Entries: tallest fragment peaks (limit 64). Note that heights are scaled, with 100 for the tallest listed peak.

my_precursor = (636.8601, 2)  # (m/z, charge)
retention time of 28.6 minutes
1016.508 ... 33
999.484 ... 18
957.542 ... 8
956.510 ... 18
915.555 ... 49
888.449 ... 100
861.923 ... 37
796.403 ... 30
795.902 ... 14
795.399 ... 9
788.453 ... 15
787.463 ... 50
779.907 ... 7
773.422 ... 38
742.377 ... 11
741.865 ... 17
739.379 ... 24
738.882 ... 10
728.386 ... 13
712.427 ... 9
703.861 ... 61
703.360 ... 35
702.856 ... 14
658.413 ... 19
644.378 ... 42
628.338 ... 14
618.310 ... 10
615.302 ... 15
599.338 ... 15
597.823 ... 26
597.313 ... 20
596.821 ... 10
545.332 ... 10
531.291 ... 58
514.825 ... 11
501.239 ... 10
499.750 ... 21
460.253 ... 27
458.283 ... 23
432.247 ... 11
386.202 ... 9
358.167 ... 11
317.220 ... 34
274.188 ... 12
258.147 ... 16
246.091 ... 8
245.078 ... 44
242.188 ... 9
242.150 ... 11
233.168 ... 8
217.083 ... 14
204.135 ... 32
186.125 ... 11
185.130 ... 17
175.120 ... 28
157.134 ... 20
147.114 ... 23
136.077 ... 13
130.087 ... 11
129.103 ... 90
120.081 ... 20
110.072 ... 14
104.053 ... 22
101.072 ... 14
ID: DEIKEIIDLGK - 99%
Formula: C56H97N13O20; Precursor error: +6.6 ppm; Bonds covered: 9 of 10; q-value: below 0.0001; Neutral mass: 1271.706 Da
Ion assignments:
- 147.114: y(1) +K
- 204.135: y(2) +G
- 317.220: y(3) +L
- 432.247: y(4) +D
- 545.332: y(5) +I
- 658.413: y(6) +I
- 787.463: y(7) +E
- 915.555: y(8) +K
- 458.283: y(8)++
- 514.825: y(9)++ +I
- 245.078: b(2) +DE
- 358.167: b(3) +I
- 615.302: b(5) +KE
- 728.386: b(6) +I
- 129.103: y(1)-H2O
- 130.087: y(1)-NH3
- 186.125: y(2)-H2O
- 217.083: a(2)

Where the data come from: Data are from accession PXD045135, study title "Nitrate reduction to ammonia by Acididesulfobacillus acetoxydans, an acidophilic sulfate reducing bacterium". Derived from Acididesulfobacillus acetoxydans. Sample details: strain: DSM 29876; material: cells; medium: anoxic basal medium with glycerol and yeast extract; time: mid-exponential phase; treatment: nitrate as electron acceptor (20 mM nitrate). Digested with trypsin. How were the spectra acquired? On Orbitrap Exploris 480, using HCD.